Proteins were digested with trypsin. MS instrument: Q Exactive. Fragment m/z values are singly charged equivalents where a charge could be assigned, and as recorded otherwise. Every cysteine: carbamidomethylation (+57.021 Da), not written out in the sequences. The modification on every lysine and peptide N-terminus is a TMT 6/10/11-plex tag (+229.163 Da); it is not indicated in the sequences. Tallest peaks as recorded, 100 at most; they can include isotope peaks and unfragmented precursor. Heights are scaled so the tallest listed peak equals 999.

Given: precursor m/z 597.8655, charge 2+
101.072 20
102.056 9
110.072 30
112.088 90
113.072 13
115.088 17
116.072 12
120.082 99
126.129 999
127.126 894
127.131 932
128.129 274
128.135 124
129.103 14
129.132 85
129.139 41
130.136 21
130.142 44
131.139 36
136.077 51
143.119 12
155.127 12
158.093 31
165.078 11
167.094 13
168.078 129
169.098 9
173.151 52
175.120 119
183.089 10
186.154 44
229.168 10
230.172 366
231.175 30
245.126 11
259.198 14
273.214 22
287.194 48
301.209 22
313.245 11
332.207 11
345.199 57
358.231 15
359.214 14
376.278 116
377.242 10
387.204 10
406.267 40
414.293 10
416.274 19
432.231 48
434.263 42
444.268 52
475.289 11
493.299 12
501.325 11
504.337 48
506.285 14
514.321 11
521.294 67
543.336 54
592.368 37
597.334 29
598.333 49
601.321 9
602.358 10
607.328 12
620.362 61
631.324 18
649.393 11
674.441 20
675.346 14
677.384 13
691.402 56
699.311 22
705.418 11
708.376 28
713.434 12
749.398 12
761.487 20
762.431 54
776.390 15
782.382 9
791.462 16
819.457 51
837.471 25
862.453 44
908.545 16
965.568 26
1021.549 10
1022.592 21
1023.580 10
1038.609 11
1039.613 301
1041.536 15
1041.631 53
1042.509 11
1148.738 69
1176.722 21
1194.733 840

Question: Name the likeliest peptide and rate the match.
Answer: {"GFSVAQK": 0.98}

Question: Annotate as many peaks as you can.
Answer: y1 +K = 376.278 | y2 +Q = 504.337 | y4 +VA = 674.441 | y6 +FS = 908.545 | b1 +G = 287.194 | b2 +F = 434.263 | b3 +S = 521.294 | b4 +V = 620.362 | b5 +A = 691.402 | b6 +Q = 819.457 | b4-H2O = 602.358 | a1 = 259.198 | a2 = 406.267 | a3 = 493.299 | a4 = 592.368 | a6 = 791.462 | parent = 1194.733 | immonium Q = 101.072 | immonium F = 120.082 | whole tag = 230.172 | tag reporter = 126.129 | tag reporter = 127.126 | tag reporter = 127.131 | tag reporter = 128.129 | tag reporter = 128.135 | tag reporter = 129.132 | tag reporter = 129.139 | tag reporter = 130.136 | tag reporter = 130.142 | tag reporter = 131.139 | whole tag iso1 = 231.175

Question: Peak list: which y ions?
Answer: y1, y2, y4 and y6.

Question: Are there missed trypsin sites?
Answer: Missed cleavages: none.

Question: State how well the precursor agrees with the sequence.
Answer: Error in ppm: -0.8 (calculated m/z 597.8660).